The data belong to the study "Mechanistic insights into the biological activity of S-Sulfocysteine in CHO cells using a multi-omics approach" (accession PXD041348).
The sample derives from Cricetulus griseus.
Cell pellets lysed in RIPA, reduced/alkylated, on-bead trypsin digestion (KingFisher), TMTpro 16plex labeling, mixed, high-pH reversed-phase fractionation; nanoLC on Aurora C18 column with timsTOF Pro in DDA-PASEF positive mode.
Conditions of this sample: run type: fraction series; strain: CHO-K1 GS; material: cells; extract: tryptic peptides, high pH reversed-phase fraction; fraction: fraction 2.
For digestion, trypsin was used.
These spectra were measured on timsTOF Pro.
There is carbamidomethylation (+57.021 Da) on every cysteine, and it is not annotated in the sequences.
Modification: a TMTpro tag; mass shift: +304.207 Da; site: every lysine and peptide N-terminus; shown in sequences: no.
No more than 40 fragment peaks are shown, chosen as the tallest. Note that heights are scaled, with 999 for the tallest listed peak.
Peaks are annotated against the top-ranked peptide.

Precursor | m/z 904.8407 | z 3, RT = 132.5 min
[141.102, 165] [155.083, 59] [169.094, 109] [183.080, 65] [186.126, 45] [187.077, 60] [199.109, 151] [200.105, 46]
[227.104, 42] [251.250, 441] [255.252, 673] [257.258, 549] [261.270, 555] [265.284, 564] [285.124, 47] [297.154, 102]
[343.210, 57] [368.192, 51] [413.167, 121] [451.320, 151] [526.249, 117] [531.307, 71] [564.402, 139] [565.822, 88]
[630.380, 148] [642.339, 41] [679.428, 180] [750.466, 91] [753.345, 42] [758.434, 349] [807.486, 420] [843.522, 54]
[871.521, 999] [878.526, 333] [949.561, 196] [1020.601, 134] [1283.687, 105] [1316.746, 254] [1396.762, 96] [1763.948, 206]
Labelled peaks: 871.521 -> b5; 807.486 -> y5; 758.434 -> b4; 878.526 -> y6; 1316.746 -> y11; 1763.948 -> b14; 949.561 -> y7; 679.428 -> y3; 199.109 -> int. PE-CO; 451.320 -> y1; 630.380 -> b3; 564.402 -> y2; 1020.601 -> y8; 413.167 -> int. PEGE; 526.249 -> int. PEGEL; 1283.687 -> b9; 297.154 -> int. PAQ; 1396.762 -> b10; 750.466 -> y4; 565.822 -> y9-H2O²⁺; 531.307 -> b2; 843.522 -> a5; 368.192 -> int. PAQA; 227.104 -> int. PE
First choice: PEVQLPEGELPAQAAAGADLK (confidence 99%)
Modified residues: only the fixed ones | Chemical formula: C108[13C]14H200N26[15N]4O38 | Error: +0.4 ppm | Explained intensity: 57% | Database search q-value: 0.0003 | From protein: Protein AHNAK2 isoform X2 (Ahnak2, A0A9J7FZR3) | Organism: Cricetulus griseus | Neutral mass: 2711.500 Da | Specificity: one end was not made by the enzyme | Order not fixed by the main ion series: P1-E2, P6-E9, P11-Q13